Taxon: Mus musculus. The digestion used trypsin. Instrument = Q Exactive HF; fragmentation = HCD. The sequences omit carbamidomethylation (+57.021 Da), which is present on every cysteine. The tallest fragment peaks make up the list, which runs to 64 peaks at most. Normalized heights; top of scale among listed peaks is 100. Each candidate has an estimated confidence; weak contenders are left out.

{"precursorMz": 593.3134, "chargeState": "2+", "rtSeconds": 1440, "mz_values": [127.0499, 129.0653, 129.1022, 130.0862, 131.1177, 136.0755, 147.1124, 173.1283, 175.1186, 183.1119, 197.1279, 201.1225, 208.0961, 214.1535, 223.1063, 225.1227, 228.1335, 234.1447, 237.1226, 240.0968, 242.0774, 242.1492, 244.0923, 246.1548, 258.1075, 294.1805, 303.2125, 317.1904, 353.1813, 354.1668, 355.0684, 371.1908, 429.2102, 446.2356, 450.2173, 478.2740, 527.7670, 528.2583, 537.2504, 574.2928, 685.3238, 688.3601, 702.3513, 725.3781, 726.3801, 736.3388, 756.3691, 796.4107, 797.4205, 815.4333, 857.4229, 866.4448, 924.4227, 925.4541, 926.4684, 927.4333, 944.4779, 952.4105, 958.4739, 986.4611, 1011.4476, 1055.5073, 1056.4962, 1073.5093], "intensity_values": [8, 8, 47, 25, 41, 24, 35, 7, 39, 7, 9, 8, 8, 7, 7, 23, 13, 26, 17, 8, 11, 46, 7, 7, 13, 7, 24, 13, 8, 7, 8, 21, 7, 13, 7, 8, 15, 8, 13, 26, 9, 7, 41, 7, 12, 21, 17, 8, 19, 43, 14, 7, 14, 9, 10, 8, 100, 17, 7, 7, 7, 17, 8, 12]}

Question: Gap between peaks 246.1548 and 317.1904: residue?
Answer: The step is 71.0356; alanine (A) has residue mass 71.0371 and matches it.

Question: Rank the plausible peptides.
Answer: {"LQELQQEAAR": "99%"}

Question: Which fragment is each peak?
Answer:
944.4779 → y8
242.1492 → b2
815.4333 → y7
702.3513 → y6
175.1186 → y1
574.2928 → y5
225.1227 → b2-NH3
371.1908 → b3
797.4205 → y7-H2O
1055.5073 → y9-NH3
527.7670 → y9-H2O++
317.1904 → y3
446.2356 → y4
258.1075 → internal-QE
926.4684 → y8-H2O
685.3238 → y6-NH3
240.0968 → internal-QE-H2O
528.2583 → y9-NH3++
353.1813 → b3-H2O
354.1668 → b3-NH3
429.2102 → y4-NH3
246.1548 → y2
214.1535 → a2

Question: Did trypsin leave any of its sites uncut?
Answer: No.

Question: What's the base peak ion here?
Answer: For m/z 944.4779, the assignment is y8: the last 8 residues (ELQQEAAR), charge 1+.

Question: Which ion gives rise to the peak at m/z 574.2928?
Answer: Ion y5 is the peak at m/z 574.2928: the last 5 residues (QEAAR), charge 1+.

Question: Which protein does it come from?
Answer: GRIP and coiled-coil domain-containing protein 1 (Gcc1, Q9D4H2), residues 320 to 329.